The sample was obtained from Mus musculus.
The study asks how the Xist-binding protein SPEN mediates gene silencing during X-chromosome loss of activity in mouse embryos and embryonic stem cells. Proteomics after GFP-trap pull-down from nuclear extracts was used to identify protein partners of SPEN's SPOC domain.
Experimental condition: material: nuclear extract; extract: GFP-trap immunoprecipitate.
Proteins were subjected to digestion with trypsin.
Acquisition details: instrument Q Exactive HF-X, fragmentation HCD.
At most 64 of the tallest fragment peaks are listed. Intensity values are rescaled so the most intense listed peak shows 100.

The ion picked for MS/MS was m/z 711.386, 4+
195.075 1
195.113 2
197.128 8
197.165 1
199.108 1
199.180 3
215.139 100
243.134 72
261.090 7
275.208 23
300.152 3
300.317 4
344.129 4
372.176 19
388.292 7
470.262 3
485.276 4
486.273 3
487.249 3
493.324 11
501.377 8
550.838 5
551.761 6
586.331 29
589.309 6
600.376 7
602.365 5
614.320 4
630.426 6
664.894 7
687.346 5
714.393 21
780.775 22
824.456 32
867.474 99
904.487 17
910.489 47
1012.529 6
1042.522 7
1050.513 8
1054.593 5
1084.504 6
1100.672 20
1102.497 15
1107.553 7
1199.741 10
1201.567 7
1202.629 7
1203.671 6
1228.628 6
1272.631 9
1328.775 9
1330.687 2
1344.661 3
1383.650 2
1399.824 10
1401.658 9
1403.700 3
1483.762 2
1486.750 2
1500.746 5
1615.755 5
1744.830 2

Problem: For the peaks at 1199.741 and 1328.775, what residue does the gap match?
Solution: Gap 129.034: glutamate (E), residue mass 129.043.

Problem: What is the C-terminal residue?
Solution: Lysine, i.e. K.

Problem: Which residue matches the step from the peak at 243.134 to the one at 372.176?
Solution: The separation is 129.042, consistent with glutamate (E) at residue mass 129.043.

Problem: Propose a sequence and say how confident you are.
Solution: LEEMVTRLDQEVAEVDKNIELLKK (prob. 99%)

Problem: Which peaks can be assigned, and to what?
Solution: y2 = 275.208; y3 = 388.292; y4 = 501.377; y5 = 630.426; y8²⁺ = 493.324; y9 = 1100.672; y9²⁺ = 550.838; y10 = 1199.741; y10²⁺ = 600.376; y11 = 1328.775; y11²⁺ = 664.894; y12 = 1399.824; y20³⁺ = 780.775; y21³⁺ = 824.456; y22³⁺ = 867.474; y23³⁺ = 910.489; b2 = 243.134; b3 = 372.176; b11 = 1344.661; b18²⁺ = 1050.513; a2 = 215.139; internal EM = 261.090; internal NIEL = 470.262; internal KNIE = 485.276

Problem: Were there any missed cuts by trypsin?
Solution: The chain stayed uncut after R7, K17 and K23, which makes 3.

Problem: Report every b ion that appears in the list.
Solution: b2, b3, b11 and b18.

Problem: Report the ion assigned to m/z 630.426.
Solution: That's y5 at m/z 630.426, in other words the last 5 residues (ELLKK), charge 1+.